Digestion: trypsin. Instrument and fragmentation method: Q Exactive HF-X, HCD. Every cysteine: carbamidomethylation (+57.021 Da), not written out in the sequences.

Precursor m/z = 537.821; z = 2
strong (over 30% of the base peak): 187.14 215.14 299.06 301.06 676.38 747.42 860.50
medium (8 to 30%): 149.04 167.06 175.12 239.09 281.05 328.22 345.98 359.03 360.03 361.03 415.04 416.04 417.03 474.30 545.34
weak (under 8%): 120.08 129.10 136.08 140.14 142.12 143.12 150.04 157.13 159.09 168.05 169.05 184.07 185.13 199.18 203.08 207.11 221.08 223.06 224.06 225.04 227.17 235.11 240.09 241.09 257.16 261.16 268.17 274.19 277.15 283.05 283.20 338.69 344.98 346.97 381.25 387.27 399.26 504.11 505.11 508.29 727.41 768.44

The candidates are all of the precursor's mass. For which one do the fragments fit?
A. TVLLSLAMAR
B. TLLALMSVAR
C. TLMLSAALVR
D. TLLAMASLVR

The answer is D, TLLAMASLVR. Count the b and y ions that match: 1 for A, 8 for B, 5 for C and 12 for D.

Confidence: high
Identified fragments: a2 187.14, y8 860.50, y7 747.42, b2 215.14, y6 676.38, y5 545.34, b3 328.22, y4 474.30, y1 175.12, internal-LA 185.13, internal-LA-CO 157.13, b4 399.26, internal-LL-CO 199.18, y2 274.19, y3 387.27, y2-NH3 257.16, internal-AM 203.08, internal-LL 227.17, y6++ 338.69, b4-H2O 381.25